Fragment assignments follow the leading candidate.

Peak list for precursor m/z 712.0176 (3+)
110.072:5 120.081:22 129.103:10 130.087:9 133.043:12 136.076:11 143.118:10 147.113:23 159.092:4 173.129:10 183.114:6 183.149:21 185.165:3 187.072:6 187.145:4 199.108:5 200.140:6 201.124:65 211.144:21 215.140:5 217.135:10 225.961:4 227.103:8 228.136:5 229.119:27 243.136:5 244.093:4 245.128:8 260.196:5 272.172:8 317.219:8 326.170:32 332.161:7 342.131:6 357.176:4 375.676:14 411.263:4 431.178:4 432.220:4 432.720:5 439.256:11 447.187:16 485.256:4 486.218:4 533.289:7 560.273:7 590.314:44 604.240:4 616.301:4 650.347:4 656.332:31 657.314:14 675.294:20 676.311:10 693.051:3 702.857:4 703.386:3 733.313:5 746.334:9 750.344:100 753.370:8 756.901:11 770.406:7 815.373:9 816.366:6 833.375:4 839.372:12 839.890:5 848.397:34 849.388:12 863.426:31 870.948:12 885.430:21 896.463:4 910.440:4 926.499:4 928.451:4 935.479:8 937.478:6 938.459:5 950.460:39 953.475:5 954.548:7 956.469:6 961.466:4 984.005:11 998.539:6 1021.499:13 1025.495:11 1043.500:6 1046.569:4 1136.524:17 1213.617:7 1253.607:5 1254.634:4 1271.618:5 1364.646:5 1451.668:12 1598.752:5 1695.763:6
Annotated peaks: 120.081 imm F, 129.103 y1-H2O, 130.087 y1-NH3, 133.043 imm C(cam), 147.113 y1, 183.149 int(LP-CO), 187.072 int(DA), 201.124 a2, 211.144 int(LP), 217.135 int(PF-CO), 229.119 b2, 245.128 int(PF), 260.196 y2, 317.219 y3, 326.170 b3, 332.161 int(PFS), 375.676 y7^2, 411.263 a4, 431.178 int(SDLD), 432.220 y8^2, 439.256 b4, 447.187 int(PFSD), 533.289 y5, 560.273 int(PFSDL), 590.314 y6, 616.301 y12-H2O^2, 675.294 int(PFSDLD), 733.313 y7-NH3, 750.344 y7, 770.406 b7, 839.890 y16-NH3^2, 848.397 y16^2, 863.426 y8, 885.430 b8, 950.460 y9, 953.475 y18^2, 1021.499 y10, 1136.524 y11, 1253.607 b12-H2O, 1271.618 b12, 1364.646 y13, 1451.668 y14, 1598.752 y15, 1695.763 y16
Interpretation: DLPLPFSDLDASLC[Carbamidomethyl]GSEGIK
Confidence: near certain
Calculated mass: 2133.0300 Da
Mass error: +0.5 ppm
Intensity explained: 66%
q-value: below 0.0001
Precursor neutral mass: 2133.031 Da
Stretches of unproven order: D1-L2, S16-E17

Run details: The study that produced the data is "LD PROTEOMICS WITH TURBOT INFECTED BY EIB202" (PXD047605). The sample was prepared from Scophthalmus maximus. The sample: material: liver lipid droplets; time: 48 hours post-injection; treatment: PBS injection (control). enzyme=trypsin. How were the spectra acquired? On Q Exactive HF, using HCD.